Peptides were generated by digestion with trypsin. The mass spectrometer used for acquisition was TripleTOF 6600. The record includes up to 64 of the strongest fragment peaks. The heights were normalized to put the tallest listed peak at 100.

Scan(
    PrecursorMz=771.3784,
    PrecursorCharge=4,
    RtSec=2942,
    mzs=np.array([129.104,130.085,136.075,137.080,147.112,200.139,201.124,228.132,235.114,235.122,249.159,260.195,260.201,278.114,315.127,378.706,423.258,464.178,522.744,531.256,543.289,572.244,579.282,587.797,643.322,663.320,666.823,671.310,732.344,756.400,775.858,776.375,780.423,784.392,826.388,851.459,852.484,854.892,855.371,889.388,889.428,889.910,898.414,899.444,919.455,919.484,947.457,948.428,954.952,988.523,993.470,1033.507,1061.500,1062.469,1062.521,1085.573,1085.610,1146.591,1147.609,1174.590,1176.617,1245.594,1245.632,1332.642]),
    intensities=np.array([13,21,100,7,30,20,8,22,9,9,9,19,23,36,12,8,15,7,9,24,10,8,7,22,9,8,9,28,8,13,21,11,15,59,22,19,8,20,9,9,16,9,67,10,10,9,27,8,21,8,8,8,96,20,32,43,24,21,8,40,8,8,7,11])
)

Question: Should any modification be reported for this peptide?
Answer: Yes, as follows: carbamidomethylation on C18.

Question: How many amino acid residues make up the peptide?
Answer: 29 residues long.

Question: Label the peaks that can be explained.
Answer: 129.104: y1-18, 130.085: y1-17, 136.075: imm Y, 137.080: imm Y 13C, 147.112: y1, 200.139: internal-NI-28, 201.124: internal-IS, 228.132: internal-NI, 235.122: internal-PH, 260.195: y2, 278.114: b5-17(2+), 423.258: y3, 522.744: b9-17(2+), 531.256: b9(2+), 543.289: y11(2+), 572.244: b5, 579.282: b10-17(2+), 587.797: b10(2+), 643.322: a6, 666.823: y13(2+), 671.310: b6, 732.344: y14(2+), 756.400: a7, 775.858: y15(2+), 780.423: y8, 784.392: b7, 826.388: y16(2+), 851.459: y9, 854.892: y17(2+), 889.910: y18-17(2+), 898.414: y18(2+), 919.455: b17(2+), 947.457: b8, 954.952: y19(2+), 988.523: y10, 1033.507: a9, 1061.500: b9, 1062.521: b9 13C, 1085.573: y11, 1146.591: a10, 1147.609: a10 13C, 1174.590: b10, 1245.594: y12, 1332.642: y13

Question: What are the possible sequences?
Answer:
- GDNREVLYNIISGTSMSC(cam)PHASGAAAYIK 99%

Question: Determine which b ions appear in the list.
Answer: b5, b6, b7, b8, b9, b10 and b17.